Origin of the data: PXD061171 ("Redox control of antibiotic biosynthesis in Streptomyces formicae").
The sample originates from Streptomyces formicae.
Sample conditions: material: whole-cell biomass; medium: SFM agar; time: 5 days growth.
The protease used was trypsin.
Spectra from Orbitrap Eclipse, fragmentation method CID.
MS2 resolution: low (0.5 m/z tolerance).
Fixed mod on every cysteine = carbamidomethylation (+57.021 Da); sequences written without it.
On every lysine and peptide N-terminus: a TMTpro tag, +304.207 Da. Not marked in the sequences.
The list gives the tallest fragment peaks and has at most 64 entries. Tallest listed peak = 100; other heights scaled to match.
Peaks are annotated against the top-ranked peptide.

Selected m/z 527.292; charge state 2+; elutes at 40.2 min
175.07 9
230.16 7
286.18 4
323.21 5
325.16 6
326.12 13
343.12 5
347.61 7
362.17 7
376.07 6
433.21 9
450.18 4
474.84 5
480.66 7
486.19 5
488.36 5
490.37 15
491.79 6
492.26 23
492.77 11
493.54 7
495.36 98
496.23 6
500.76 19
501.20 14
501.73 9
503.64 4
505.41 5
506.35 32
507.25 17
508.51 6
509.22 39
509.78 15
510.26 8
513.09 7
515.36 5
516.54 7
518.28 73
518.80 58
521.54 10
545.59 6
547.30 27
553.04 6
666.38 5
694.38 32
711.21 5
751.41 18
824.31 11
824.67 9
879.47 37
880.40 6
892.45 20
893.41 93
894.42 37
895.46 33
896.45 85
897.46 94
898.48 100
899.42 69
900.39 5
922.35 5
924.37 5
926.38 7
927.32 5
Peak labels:
- 175.07: y1
- 286.18: y2-NH3
- 343.12: y3-NH3
- 362.17: b1
- 433.21: b2
- 507.25: y4
- 518.28: prec-H2O++
- 547.30: b3
- 666.38: a4
- 694.38: b4
- 751.41: b5
- 879.47: b6
- 880.40: b6 isotope
Candidates, best first:
* GANFGQR [0.99]
Monoisotopic mass: 1052.5688 Da; Share of listed intensity explained: 19%; Bond coverage: 6 of 6; Protein: Integral membrane protein (KY5_3272, A0A291Q916); Protein's organism: Streptomyces formicae; Precursor neutral mass: 1052.569 Da; Residues whose order the peaks leave open: none